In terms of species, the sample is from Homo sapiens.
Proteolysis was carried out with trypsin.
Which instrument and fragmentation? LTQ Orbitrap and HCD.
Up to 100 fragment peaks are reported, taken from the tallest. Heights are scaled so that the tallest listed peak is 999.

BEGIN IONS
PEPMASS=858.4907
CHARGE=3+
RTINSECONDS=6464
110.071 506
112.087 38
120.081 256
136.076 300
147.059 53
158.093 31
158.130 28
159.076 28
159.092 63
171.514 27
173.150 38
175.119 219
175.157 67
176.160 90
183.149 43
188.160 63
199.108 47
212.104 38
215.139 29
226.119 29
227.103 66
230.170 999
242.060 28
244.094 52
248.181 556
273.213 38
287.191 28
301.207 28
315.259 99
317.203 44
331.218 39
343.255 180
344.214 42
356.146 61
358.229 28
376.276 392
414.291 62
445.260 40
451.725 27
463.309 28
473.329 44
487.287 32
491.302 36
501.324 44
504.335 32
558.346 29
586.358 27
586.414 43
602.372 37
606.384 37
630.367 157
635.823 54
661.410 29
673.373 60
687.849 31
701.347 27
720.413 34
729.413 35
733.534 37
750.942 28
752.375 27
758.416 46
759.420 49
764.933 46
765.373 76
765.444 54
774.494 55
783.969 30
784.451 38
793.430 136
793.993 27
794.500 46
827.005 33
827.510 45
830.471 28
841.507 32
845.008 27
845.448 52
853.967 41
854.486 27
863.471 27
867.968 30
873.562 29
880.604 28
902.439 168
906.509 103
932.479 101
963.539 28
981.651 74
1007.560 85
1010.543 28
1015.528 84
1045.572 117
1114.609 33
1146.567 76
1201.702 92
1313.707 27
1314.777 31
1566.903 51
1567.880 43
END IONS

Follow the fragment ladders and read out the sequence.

The precursor at m/z 858.4907 with charge 3+ has a neutral mass of 2572.450 Da.

With water plus a proton (19.018) as the starting point, the y ladder from the C-terminus reads:
y1 376.276: +357.258 = K(+229.16)
y2 733.534: +357.258 = K(+229.16)
y3 880.604: +147.070 = F
y4 981.651: +101.047 = T
y? 1566.903: +585.252 = a gap of unknown composition
Intact peptide (MH+) less the final y ion: 1006.55 = a gap of unknown composition

b ladder from the N-terminus, baseline proton = 1.007:
b1 343.255: +342.248 = L/I with the terminal +229.16
b2 414.291: +71.036 = A
b3 501.324: +87.033 = S
b4 630.367: +129.043 = E
b5 793.430: +163.063 = Y
b6 906.509: +113.079 = L/I
b7 1007.560: +101.051 = T

Together the steps give (tmt)-LASEYLT[585.252 Da]TFK(tmt)K(tmt), with each open stretch written as its mass. L = Leu or Ile.

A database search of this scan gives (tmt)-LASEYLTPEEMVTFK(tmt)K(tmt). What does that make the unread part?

PEEMV weighs 585.247, for the gap of 585.252.
Calculated mass 2572.443 Da; observed 2572.450 Da.

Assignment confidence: 0.99
Fragment assignments:
120.081 immonium F
136.076 immonium Y
230.170 whole tag
315.259 a1
343.255 b1
356.146 PEE internal
376.276 y1
414.291 b2
473.329 a3
501.324 b3
602.372 a4
606.384 y6++
630.367 b4
733.534 y2
793.430 b5
880.604 y3
906.509 b6
963.539 y12-H2O++
981.651 y4
1007.560 b7
1566.903 y9